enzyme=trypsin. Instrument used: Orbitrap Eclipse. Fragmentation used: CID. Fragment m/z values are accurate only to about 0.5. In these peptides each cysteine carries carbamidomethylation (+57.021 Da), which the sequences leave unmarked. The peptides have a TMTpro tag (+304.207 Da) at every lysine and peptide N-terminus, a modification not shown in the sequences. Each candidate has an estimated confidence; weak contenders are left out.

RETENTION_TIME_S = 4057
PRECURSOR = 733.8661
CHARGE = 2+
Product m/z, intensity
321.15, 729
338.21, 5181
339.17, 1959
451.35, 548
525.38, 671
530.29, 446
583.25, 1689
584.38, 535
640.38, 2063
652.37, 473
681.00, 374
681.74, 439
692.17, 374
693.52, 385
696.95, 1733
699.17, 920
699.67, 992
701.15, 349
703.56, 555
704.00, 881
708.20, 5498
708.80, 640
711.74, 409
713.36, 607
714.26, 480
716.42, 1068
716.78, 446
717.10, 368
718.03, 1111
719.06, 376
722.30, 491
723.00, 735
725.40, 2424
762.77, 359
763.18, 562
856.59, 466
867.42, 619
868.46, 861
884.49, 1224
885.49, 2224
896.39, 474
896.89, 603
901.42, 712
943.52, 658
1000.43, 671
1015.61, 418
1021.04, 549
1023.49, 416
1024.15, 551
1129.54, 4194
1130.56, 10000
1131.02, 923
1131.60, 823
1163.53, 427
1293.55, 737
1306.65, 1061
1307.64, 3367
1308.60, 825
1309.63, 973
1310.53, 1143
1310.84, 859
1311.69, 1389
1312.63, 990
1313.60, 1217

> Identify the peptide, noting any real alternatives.
- YDGGAVFDYR	very strong

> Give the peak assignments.
338.21 y_2 +YR
699.17 y_5 +VFD
884.49 y_8 +GGA
583.25 b_2 +YD
640.38 b_3 +G
1129.54 b_8
321.15 y_2-NH3
584.38 b_2 M+1

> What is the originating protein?
Putative lipoprotein (KY5_2470, A0A291Q7F9), residues 257 to 266.

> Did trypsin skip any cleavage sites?
No, none.

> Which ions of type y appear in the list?
y2, y5 and y8.

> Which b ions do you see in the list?
b2, b3 and b8.